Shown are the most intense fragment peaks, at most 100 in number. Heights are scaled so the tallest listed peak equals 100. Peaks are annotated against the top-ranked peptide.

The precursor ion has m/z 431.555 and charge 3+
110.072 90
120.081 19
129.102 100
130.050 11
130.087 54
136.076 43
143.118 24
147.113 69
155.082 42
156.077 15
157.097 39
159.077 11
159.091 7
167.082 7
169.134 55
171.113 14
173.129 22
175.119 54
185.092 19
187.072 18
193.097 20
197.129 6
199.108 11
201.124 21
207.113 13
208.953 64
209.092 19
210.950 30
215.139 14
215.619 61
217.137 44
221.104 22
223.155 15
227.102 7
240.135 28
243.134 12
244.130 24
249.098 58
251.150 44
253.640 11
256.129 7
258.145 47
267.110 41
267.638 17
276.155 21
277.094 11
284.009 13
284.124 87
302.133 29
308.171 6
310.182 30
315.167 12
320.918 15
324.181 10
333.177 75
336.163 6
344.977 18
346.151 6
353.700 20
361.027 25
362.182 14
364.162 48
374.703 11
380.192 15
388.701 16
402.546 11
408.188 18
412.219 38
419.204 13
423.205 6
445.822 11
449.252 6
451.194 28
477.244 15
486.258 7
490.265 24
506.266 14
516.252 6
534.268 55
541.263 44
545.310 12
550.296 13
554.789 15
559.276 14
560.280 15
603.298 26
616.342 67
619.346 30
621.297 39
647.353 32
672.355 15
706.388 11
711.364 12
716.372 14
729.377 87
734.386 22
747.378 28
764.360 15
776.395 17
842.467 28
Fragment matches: 129.102 y1-H2O | 110.072 immonium H | 729.377 y7 | 284.124 int(EPG) | 333.177 y3 | 147.113 y1 | 215.619 y4 2+ | 534.268 int(PEHLG) | 130.087 y1-NH3 | 364.162 int(PEH) | 258.145 y2-H2O | 541.263 y5-H2O | 157.097 a2 | 621.297 b6 | 412.219 y4-H2O | 647.353 int(PEHLGL) | 451.194 b4 | 842.467 y8 | 603.298 b6-H2O | 490.265 y9 2+ | 734.386 b7 | 276.155 y2 | 185.092 b2 | 380.192 int(EHL) | 477.244 int(PEHL) | 672.355 y6 | 554.789 y10 2+ | 716.372 b7-H2O | 559.276 y5 | 362.182 int(EHL-H2O) | 315.167 y3-H2O | 711.364 y7-H2O | 402.546 y11 3+ | 706.388 a7 | 167.082 b2-H2O | 423.205 b8-H2O 2+ | 346.151 int(PEH-H2O) | 308.171 int(HLG)
Peptide: SPEHLGLEPGEK, confident, 99%
Mods: none
Protein match: Interleukin-4 receptor subunit alpha (IL4R, P24394)
Measured neutral mass: 1291.643 Da
Residues whose order the peaks leave open: none

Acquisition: Source organism: Homo sapiens. Spectra were acquired by HCD fragmentation.